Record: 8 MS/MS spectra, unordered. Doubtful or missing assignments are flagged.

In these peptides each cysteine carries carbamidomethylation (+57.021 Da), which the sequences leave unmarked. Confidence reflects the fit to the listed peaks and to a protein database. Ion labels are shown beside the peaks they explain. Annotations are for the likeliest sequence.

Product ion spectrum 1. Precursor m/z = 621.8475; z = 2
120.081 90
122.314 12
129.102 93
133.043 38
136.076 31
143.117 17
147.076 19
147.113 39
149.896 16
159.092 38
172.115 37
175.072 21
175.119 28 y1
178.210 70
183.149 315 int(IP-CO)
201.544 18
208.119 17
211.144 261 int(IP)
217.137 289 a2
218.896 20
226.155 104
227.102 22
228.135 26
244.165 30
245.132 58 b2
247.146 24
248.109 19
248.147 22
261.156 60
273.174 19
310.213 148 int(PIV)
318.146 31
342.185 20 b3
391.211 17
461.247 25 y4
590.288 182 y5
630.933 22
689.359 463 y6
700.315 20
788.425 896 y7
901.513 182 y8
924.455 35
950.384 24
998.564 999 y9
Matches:
- MIPIVVEQTGR - almost certain
Formula: C54H95N15O16S
Neutral mass: 1241.680 Da
Order taken from the database: M1-I2, Q8-G10

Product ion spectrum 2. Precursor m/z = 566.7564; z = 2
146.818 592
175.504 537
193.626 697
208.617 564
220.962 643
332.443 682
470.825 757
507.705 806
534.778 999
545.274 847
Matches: no peptide assigned
Neutral mass: 1131.498 Da

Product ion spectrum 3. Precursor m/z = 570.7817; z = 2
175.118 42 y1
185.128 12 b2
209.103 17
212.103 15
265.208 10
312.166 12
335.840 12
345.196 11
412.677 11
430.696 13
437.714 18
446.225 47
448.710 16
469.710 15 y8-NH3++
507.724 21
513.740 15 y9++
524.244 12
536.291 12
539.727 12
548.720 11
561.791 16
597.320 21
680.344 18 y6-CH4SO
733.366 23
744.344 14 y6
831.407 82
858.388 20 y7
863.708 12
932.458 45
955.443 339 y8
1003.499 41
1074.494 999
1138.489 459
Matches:
- LAPNM[Oxidation]GVHER at M+1 - highly likely
Formula: C47H78N16O15S
Neutral mass: 1139.549 Da (M+1 peak)
Order taken from the database: M5-E9

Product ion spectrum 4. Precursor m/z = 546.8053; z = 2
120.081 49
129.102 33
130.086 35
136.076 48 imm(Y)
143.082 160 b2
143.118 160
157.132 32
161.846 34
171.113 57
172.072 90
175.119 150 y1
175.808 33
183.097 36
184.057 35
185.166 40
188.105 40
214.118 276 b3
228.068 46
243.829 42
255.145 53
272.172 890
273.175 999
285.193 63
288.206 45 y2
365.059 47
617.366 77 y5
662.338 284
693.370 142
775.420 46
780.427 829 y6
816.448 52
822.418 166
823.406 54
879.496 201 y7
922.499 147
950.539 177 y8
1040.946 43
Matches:
- AAAVYESLLR - almost certain
Formula: C49H81N13O15
Neutral mass: 1091.596 Da
Order taken from the database: E6-L8

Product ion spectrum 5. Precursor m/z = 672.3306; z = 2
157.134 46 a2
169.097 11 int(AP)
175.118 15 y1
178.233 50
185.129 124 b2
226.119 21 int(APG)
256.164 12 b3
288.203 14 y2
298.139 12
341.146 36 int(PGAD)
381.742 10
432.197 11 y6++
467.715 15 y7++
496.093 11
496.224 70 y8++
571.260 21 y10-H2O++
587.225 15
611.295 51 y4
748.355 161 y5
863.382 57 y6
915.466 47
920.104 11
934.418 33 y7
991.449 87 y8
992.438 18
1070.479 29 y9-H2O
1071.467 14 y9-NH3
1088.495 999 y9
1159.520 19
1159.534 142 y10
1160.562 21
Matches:
- LAAPGADHYCLR - almost certain
Formula: C58H90N18O17S
Neutral mass: 1342.647 Da
Order taken from the database: L1-A2, Y9-C10

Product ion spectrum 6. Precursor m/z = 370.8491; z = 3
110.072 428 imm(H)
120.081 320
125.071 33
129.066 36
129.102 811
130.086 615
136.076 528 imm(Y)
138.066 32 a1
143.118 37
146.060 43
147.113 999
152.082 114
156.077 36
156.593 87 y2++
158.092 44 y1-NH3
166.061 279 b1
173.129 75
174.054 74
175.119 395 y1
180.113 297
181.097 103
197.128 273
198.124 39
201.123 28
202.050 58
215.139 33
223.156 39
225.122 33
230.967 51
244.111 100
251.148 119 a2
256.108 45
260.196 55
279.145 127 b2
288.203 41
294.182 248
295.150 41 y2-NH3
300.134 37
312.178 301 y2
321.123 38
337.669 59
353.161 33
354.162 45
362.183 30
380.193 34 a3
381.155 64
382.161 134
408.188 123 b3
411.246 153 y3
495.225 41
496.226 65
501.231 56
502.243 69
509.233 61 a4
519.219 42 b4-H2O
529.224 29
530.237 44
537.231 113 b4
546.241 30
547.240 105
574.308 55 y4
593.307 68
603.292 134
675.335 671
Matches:
- [Formyl]-HIEEYVHR - more likely than not
Neutral mass: 1109.525 Da

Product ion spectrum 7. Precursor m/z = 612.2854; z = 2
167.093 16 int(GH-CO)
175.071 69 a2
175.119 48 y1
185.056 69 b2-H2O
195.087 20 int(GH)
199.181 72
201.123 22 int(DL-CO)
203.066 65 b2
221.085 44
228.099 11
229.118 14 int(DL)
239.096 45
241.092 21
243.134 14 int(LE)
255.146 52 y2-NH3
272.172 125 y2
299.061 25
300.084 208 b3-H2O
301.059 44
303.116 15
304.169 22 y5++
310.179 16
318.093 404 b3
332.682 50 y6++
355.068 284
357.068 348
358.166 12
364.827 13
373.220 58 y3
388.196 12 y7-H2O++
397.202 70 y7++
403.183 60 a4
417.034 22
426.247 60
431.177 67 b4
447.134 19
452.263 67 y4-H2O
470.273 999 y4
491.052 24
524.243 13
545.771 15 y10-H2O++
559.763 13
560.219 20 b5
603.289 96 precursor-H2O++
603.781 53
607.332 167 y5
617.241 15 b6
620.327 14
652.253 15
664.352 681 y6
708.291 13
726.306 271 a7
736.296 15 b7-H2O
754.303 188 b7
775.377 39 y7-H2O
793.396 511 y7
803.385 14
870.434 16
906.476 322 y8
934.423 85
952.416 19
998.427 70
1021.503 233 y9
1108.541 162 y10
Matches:
- DSDLEGHPTPR - almost certain
Formula: C50H78N16O20
Neutral mass: 1222.556 Da
Order taken from the database: none

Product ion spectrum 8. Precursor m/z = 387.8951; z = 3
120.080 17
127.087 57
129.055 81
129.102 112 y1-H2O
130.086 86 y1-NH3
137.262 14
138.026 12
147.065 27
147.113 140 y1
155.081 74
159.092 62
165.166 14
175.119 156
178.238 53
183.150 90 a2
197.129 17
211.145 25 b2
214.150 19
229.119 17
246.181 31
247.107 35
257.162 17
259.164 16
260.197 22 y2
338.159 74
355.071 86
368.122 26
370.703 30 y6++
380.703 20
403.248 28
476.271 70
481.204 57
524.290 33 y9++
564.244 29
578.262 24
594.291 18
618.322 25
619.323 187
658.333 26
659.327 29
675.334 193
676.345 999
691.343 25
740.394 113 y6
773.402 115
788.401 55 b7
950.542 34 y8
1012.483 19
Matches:
- IPPIHDDILK at M+1 - almost certain
Formula: C54H89N13O15
Neutral mass: 1160.663 Da (M+1 peak)
Order taken from the database: P3-I4, H5-D7

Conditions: Species in the dataset: Spodoptera frugiperda and Trichoplusia ni. Cleaved with trypsin. Multiply charged fragments may be listed at their singly charged m/z, since the data were charge-deconvoluted.